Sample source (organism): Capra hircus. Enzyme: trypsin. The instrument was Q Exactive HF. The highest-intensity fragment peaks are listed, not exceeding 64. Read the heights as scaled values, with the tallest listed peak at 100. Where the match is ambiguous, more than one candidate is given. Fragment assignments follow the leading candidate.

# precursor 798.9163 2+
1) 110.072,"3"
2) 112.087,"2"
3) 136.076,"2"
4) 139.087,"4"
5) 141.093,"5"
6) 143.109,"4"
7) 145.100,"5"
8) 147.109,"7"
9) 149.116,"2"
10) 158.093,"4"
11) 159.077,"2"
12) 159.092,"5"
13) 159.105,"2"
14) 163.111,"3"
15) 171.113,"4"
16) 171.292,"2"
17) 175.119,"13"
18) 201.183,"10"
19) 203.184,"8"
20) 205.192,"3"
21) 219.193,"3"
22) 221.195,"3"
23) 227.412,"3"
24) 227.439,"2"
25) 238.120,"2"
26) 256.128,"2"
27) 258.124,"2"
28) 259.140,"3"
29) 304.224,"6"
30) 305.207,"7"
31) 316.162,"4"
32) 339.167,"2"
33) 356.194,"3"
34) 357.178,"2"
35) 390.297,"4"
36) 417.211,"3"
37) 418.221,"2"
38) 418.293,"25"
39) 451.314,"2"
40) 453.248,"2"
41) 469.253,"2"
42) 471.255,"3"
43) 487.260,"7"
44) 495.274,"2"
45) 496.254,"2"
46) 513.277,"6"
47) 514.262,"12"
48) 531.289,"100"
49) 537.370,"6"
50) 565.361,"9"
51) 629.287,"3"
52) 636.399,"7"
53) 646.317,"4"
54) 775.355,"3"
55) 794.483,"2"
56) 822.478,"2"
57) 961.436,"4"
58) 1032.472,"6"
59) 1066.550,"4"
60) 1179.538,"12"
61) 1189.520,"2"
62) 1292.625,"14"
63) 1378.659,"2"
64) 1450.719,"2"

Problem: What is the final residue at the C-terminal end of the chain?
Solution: That is arginine (R).

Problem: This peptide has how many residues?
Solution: 11 residues long.

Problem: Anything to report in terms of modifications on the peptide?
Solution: Yes, it carries an iTRAQ 8-plex tag on the N-terminus.

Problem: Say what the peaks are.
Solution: [(175.119, "y(1)"), (531.289, "y(5)"), (646.317, "y(6)"), (775.355, "y(7)"), (961.436, "y(8)"), (1032.472, "y(9)"), (1179.538, "y(10)"), (418.293, "b(1)"), (565.361, "b(2)"), (636.399, "b(3)"), (822.478, "b(4)"), (1066.550, "b(6)"), (158.093, "y(1)-NH3"), (259.140, "y(2)-NH3"), (316.162, "y(3)-NH3"), (417.211, "y(4)-NH3"), (513.277, "y(5)-H2O"), (514.262, "y(5)-NH3"), (629.287, "y(6)-NH3"), (390.297, "a(1)"), (537.370, "a(2)"), (794.483, "a(4)"), (159.077, "internal TG"), (256.128, "internal PTG"), (258.124, "internal AW"), (357.178, "internal PTGT"), (112.087, "imm. R-NH3"), (159.092, "imm. W")]

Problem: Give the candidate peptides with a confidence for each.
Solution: (itraq8)-LFAWEDPTGTR
Conf.: 0.99

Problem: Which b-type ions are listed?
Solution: b1, b2, b3, b4 and b6.

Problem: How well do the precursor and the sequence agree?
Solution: The deviation from the calculated m/z of 798.9198 is -4.4 ppm.